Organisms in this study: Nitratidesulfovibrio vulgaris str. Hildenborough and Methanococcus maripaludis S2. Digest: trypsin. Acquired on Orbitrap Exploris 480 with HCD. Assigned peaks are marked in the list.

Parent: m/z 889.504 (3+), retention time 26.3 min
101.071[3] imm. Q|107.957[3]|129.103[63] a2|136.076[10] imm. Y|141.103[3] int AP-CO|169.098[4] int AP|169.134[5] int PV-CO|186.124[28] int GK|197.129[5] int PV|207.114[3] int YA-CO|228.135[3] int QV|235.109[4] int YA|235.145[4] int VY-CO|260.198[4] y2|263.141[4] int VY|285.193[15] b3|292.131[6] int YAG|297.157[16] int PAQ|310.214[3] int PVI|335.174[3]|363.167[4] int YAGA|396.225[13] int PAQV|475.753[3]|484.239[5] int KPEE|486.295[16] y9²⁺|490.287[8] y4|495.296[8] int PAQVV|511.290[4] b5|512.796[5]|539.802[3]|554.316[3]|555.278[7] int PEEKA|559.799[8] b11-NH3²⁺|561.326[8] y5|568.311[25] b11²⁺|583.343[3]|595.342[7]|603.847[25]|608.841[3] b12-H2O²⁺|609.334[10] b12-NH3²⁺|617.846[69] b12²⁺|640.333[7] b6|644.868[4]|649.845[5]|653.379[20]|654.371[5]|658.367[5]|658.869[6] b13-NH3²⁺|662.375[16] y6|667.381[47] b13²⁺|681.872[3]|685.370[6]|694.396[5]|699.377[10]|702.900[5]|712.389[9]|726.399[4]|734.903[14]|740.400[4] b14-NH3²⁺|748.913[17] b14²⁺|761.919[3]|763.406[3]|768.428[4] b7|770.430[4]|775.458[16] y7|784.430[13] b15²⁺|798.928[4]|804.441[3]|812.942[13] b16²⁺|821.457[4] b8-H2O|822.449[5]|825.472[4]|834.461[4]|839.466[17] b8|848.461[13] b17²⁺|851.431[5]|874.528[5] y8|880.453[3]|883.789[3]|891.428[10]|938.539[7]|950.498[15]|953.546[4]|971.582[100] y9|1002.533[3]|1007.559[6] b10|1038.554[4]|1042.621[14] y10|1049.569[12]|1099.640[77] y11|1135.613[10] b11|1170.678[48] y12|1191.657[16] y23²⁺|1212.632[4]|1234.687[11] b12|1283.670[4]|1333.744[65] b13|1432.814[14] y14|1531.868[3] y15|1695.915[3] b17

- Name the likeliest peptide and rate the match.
  VGKPEEKAPAQVVYAGAPVITATEIK
Posterior probability: 0.99